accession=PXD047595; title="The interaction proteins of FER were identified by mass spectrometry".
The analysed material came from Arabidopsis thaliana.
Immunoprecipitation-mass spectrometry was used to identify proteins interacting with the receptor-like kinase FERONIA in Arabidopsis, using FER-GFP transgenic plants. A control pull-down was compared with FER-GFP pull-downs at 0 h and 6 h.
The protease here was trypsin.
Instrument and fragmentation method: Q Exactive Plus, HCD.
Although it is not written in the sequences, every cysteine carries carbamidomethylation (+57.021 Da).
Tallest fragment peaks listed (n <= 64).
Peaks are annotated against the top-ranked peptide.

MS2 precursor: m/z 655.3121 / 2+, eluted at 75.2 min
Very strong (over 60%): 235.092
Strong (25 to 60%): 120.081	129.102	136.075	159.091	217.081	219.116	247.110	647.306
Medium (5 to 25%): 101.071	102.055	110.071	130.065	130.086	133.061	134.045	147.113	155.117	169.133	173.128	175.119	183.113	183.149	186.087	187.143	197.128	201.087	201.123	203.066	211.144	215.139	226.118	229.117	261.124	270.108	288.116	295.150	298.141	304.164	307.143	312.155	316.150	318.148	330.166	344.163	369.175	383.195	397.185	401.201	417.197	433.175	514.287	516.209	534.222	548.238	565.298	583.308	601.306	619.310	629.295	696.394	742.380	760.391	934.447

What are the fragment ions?
134.05: y1 +D
235.09: y2 +T
247.11: b2 +M[Oxidation]V
318.15: b3 +A
433.18: b4 +D
534.22: b5 +T
647.31: b6 +L
760.39: b7 +L
217.08: y2-H2O
330.17: y3-H2O
183.11: b2-CH4SO
369.18: b4-CH4SO
516.21: b5-H2O
583.31: b6-CH4SO
629.30: b6-H2O
696.39: b7-CH4SO
742.38: b7-H2O
219.12: a2
619.31: a6
270.11: int(ADT-H2O)
288.12: int(ADT)
298.14: int(LSD-H2O)
316.15: int(LSD)
401.20: int(ADTL)
417.20: int(SDIT)

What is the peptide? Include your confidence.
M[Oxidation]VADTLLSDITD
Assignment confidence: 99%

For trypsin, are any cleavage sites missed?
No, none.

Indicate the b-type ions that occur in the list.
b2, b3, b4, b5, b6 and b7.